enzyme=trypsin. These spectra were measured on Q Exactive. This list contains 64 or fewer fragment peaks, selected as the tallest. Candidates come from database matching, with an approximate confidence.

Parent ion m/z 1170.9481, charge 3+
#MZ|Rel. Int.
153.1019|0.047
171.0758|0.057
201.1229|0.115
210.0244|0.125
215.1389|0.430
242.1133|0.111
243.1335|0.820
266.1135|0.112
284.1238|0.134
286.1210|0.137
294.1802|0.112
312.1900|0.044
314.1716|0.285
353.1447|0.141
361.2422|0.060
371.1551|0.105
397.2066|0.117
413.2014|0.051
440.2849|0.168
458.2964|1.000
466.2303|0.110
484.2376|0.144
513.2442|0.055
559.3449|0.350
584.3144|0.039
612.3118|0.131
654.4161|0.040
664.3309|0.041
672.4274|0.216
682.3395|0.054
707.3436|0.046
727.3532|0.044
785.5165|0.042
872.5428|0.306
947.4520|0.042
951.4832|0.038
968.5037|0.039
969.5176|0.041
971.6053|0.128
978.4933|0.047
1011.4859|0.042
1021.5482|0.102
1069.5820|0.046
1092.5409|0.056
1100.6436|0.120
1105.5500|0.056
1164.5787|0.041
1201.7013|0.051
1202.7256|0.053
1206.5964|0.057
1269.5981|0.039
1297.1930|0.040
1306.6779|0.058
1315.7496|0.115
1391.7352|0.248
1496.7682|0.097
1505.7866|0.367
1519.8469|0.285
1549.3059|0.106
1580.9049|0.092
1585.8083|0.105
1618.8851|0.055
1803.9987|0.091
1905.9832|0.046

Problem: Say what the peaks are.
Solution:
458.2964: y4
243.1335: b2
215.1389: a2
559.3449: y5
872.5428: y8
314.1716: b3
1519.8469: y14
672.4274: y6
440.2849: y4-H2O
484.2376: b5-H2O
286.1210: PMG internal
612.3118: PMGLNV internal
971.6053: y9
1100.6436: y10
397.2066: b4-H2O
201.1229: SI internal
1315.7496: y12
294.1802: LTP-H2O internal
1021.5482: y19++
1496.7682: y28-NH3++
1803.9987: y17
361.2422: y3
513.2442: PMGLN internal
1618.8851: y15
1201.7013: y11
312.1900: LTP internal
785.5165: y7
654.4161: y6-H2O
1297.1930: y24-H2O++

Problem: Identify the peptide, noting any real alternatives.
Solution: IEATSPMGLNVNLEHTGQVGFNTEVSILTPTLK, secure, 99%

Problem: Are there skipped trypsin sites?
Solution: None present.

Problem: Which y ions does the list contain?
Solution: y3, y4, y5, y6, y7, y8, y9, y10, y11, y12, y14, y15, y17 and y19.

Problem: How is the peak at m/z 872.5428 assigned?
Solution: m/z 872.5428 is due to y8, that is, the last 8 residues (SILTPTLK), charge 1+.

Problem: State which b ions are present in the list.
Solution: b2 and b3.